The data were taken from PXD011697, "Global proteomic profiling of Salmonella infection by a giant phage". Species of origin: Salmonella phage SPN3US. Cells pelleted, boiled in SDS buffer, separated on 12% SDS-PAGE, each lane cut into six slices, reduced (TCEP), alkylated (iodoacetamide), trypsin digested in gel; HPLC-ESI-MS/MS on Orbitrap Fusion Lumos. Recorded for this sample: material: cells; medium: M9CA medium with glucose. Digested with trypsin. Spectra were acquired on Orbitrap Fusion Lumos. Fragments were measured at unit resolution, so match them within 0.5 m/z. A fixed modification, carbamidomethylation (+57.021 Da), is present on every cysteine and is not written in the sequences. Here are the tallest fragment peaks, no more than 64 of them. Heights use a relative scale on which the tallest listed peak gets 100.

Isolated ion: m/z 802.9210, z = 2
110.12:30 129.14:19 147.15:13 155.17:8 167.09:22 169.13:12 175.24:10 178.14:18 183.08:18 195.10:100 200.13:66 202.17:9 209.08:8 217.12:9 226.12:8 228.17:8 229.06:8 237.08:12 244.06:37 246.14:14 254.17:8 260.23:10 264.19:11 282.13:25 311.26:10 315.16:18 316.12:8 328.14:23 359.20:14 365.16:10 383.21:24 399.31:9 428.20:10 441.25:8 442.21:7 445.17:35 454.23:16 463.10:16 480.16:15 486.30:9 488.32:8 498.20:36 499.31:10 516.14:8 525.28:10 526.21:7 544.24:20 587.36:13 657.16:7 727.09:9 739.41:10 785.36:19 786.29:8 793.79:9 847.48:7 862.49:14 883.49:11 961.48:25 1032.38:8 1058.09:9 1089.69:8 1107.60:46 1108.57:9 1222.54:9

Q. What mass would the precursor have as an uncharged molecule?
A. Evaluating 2 × (m/z − 1.00728) gives 1603.827 Da.

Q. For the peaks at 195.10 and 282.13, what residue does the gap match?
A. The two peaks differ by 87.03; this matches serine (S), residue mass 87.03.

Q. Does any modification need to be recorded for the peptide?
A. Modifications to report: none.

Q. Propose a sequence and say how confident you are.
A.
  GHSTDPSAITLAAHVK	very high

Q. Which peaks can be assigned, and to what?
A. 147.15 y1 | 246.14 y2 | 454.23 y4 | 525.28 y5 | 739.41 y7 | 1107.60 y11 | 195.10 b2 | 282.13 b3 | 498.20 b5 | 129.14 y1-H2O | 228.17 y2-H2O | 264.19 b3-H2O | 365.16 b4-H2O | 480.16 b5-H2O | 167.09 a2 | 254.17 a3 | 383.21 y3 or b4 | 1222.54 b13 or y12 | 793.79 prec-H2O(2+) | 110.12 Imm-H | 499.31 b5 isotope | 1108.57 y11 isotope

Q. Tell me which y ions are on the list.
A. y1, y2, y4, y5, y7 and y11.

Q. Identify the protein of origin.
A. Uncharacterized protein (SPN3US_0021, G5DEB4), residues 14 to 29.